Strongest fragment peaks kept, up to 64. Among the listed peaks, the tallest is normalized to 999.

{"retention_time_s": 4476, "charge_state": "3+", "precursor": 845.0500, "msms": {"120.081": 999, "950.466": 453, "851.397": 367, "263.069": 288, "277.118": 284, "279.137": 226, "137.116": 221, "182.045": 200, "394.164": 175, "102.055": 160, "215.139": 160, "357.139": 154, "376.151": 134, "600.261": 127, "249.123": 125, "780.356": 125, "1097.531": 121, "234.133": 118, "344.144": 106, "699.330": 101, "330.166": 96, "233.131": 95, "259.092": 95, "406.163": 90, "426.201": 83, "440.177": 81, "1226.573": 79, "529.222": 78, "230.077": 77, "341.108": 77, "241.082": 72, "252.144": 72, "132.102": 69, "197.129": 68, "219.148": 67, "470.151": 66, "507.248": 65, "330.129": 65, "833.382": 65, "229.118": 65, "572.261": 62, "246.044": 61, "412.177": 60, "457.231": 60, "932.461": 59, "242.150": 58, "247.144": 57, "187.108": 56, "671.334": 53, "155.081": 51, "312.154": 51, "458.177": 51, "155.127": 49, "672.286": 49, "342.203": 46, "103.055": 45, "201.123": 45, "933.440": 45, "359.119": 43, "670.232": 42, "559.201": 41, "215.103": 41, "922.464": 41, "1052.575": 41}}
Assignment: DK[Label:13C(6)15N(2)]PSGDTAAVFEEGGDVDDLLDM[Oxidation]I [0.90]
PTMs: a heavy SILAC label on K2 and oxidation on M23; Molecular formula: C100[13C]6H165N23[15N]2O44S; Precursor error: -0.9 ppm; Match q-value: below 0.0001; Source protein: X-ray repair cross-complementing protein 5 (XRCC5, P13010); Position in protein: 709-732; Taxon: Homo sapiens; Measured neutral mass: 2532.128 Da; Order not fixed by the main ion series: D1-K2, P3-A8, E13-L20
Interpreted peaks:
102.055	imm(E)
120.081	imm(F)
132.102	y1+
187.108	internal-DV-CO
201.123	internal-DL-CO
215.103	internal-DV
215.139	y2-CH4SO+
219.148	internal-VF-CO
229.118	internal-DL
230.077	internal-GGD
234.133	b2-H2O+
241.082	internal-EE-H2O
242.150	internal-AAV
247.144	internal-VF
249.123	internal-FE-CO
252.144	b2+
259.092	internal-EE
263.069	internal-DM[Oxidation]
277.118	internal-FE
279.137	y2+
330.129	internal-DVD
330.166	y3-CH4SO+
342.203	internal-DLL
344.144	internal-DDL
357.139	internal-PSGD
359.119	internal-EGGD
376.151	y3-H2O+
394.164	y3+
406.163	internal-FEE
426.201	b9++
457.231	internal-DDLL
507.248	y4+
529.222	internal-PSGDTA
780.356	b8+
833.382	b9-H2O+
851.397	b9+
932.461	b10-H2O+
933.440	b10-NH3+
950.466	b10+
1097.531	b11+
1226.573	b12+

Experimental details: The sample was obtained from Homo sapiens. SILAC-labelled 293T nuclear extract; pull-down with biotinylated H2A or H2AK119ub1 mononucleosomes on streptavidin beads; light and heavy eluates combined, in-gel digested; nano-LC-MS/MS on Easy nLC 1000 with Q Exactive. Experimental condition: strain: HEK293T; material: nuclear extract pull-down; extract: mononucleosome pull-down, in-gel digest; bait: H2AK119ub1 mononucleosome and unmodified H2A mononucleosome mixed. Digestion: trypsin. Peptides were fragmented with HCD and the spectra were recorded on Q Exactive.